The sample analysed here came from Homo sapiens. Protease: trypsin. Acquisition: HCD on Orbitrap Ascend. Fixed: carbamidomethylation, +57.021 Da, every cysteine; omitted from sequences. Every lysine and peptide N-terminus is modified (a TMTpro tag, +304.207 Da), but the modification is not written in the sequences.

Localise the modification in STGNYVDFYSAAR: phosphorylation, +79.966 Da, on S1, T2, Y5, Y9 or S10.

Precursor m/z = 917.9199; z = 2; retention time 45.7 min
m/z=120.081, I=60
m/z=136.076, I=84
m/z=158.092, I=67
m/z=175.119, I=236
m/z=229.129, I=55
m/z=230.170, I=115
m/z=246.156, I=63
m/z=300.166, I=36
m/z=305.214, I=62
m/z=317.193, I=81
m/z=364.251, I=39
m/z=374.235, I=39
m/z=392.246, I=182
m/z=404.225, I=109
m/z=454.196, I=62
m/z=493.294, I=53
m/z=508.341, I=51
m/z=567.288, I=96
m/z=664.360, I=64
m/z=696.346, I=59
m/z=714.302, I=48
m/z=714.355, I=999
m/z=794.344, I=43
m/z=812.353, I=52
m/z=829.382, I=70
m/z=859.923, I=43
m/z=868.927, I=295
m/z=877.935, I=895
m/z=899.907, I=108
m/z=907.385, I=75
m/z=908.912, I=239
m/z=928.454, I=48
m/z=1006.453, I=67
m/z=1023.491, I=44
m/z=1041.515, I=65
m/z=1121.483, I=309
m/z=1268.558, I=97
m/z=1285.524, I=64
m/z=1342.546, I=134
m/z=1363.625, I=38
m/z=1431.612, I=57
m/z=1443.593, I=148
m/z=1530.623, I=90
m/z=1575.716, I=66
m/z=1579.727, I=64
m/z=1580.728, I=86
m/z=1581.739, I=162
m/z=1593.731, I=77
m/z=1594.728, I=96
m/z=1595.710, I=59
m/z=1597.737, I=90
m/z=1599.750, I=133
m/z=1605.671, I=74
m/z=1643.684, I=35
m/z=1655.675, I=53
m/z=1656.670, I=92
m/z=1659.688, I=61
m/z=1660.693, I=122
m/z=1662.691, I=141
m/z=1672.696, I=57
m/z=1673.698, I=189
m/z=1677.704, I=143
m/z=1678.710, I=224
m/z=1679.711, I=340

Y5 fits b4 at 664.360, y10 at 1285.524 and y11 at 1342.546; the alternative, T2, fails to. ion(s): b1 at 392.246, y11 at 1342.546 and y12 at 1443.593 | fits: Y5 | does not fit: S1. y6 at 714.355, b7 at 1121.483 and b8 at 1268.558 can be matched with the modification on Y5, but not with it on Y9. The answer is Y5, corresponding to STGNY[Phospho]VDFYSAAR.

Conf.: secure, 99%
Annotated peaks: 714.355 [y6]; 1121.483 [b7]; 868.927 [p-H3PO4^2]; 908.912 [p-H2O^2]; 175.119 [y1]; 392.246 [b1]; 1443.593 [y12]; 1342.546 [y11]; 404.225 [y4]; 1268.558 [b8]; 567.288 [y5]; 136.076 [imm Y]; 317.193 [y3]; 907.385 [b5]; 829.382 [y7]; 1006.453 [b6]; 158.092 [y1-NH3]; 1285.524 [y10]; 664.360 [b4]; 246.156 [y2]; 305.214 [tag ion]; 120.081 [imm F]; 696.346 [y6-H2O]; 1431.612 [b9]; 229.129 [y2-NH3]; 493.294 [b2]; 812.353 [y7-NH3]; 928.454 [y8]; 364.251 [a1]; 300.166 [y3-NH3]; 1643.684 [b12-NH3]